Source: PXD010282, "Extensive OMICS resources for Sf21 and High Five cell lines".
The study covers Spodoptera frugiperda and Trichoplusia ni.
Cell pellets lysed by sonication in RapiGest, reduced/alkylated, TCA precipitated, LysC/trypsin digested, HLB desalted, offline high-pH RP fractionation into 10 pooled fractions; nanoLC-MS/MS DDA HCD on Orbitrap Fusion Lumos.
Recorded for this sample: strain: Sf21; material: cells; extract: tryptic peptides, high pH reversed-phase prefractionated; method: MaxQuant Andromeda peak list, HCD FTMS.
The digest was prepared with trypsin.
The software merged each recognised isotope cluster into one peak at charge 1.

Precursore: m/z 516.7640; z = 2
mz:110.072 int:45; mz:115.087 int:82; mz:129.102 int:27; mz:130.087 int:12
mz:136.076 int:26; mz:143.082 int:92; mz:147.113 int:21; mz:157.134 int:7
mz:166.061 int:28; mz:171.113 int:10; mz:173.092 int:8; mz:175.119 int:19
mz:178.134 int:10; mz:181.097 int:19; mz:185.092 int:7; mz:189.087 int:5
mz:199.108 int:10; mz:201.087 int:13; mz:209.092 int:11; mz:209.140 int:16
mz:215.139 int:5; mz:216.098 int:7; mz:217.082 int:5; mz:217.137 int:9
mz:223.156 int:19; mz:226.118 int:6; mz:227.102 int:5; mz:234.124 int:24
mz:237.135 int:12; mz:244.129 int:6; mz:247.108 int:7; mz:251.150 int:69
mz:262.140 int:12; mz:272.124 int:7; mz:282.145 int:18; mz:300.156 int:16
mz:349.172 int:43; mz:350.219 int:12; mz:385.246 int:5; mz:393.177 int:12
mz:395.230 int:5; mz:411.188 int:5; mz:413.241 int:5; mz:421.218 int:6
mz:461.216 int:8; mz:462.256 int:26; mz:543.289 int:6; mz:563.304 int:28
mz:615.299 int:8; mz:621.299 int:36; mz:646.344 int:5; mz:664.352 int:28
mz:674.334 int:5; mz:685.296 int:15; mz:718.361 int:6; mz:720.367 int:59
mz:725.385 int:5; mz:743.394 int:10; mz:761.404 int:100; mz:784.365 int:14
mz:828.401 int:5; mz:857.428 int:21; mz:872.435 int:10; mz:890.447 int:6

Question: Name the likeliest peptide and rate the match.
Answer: AAEPTTLSDK
How sure: 99%

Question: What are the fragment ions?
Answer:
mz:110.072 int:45 ?; mz:115.087 int:82 a2; mz:129.102 int:27 y1-18; mz:130.087 int:12 y1-17
mz:136.076 int:26 ?; mz:143.082 int:92 b2; mz:147.113 int:21 y1; mz:157.134 int:7 ?
mz:166.061 int:28 ?; mz:171.113 int:10 internal-PT-28; mz:173.092 int:8 internal-AE-28; mz:175.119 int:19 ?
mz:178.134 int:10 ?; mz:181.097 int:19 internal-PT-18; mz:185.092 int:7 ?; mz:189.087 int:5 ?
mz:199.108 int:10 internal-PT; mz:201.087 int:13 internal-AE; mz:209.092 int:11 internal-EP-18; mz:209.140 int:16 ?
mz:215.139 int:5 internal-TL; mz:216.098 int:7 ?; mz:217.082 int:5 ?; mz:217.137 int:9 ?
mz:223.156 int:19 ?; mz:226.118 int:6 ?; mz:227.102 int:5 internal-EP; mz:234.124 int:24 ?
mz:237.135 int:12 ?; mz:244.129 int:6 a3; mz:247.108 int:7 ?; mz:251.150 int:69 ?
mz:262.140 int:12 y2; mz:272.124 int:7 b3; mz:282.145 int:18 internal-PTT-18; mz:300.156 int:16 internal-PTT
mz:349.172 int:43 y3; mz:350.219 int:12 ?; mz:385.246 int:5 ?; mz:393.177 int:12 ?
mz:395.230 int:5 ?; mz:411.188 int:5 ?; mz:413.241 int:5 internal-PTTL; mz:421.218 int:6 ?
mz:461.216 int:8 ?; mz:462.256 int:26 y4; mz:543.289 int:6 ?; mz:563.304 int:28 y5
mz:615.299 int:8 internal-PTTLSD; mz:621.299 int:36 ?; mz:646.344 int:5 y6-18; mz:664.352 int:28 y6
mz:674.334 int:5 ?; mz:685.296 int:15 ?; mz:718.361 int:6 ?; mz:720.367 int:59 ?
mz:725.385 int:5 ?; mz:743.394 int:10 y7-18; mz:761.404 int:100 y7; mz:784.365 int:14 ?
mz:828.401 int:5 ?; mz:857.428 int:21 ?; mz:872.435 int:10 y8-18; mz:890.447 int:6 y8

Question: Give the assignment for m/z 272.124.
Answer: The identity of the m/z 272.124 peak is b3: the first 3 residues (AAE), charge 1+.